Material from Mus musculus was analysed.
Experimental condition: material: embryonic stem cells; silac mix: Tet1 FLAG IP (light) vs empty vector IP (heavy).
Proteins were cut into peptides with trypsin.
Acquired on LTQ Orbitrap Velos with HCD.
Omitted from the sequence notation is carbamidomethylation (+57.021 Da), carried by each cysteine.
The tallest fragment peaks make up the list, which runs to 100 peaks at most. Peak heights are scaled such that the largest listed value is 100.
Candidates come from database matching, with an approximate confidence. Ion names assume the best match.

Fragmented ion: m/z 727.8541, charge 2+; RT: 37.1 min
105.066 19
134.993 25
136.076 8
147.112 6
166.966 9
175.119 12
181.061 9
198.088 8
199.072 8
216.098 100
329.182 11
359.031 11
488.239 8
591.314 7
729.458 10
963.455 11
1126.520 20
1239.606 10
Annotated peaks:
147.112  y1 +K
963.455  y8
1126.520  y9 +Y
1239.606  y10 +I
216.098  b2 +SQ
329.182  b3 +I
488.239  y4-18
198.088  b2-18
199.072  b2-17
136.076  Imm-Y
Proposed peptide: SQIYDQTLETEK
Probability: 90%
Runners-up: none
Precursor mass error: -0.0 ppm; Share of listed intensity explained: 65%; Cleavages seen: 4 of 11; Neutral mass: 1453.694 Da; Residues the ladder does not order: S1-Q2, D5-E11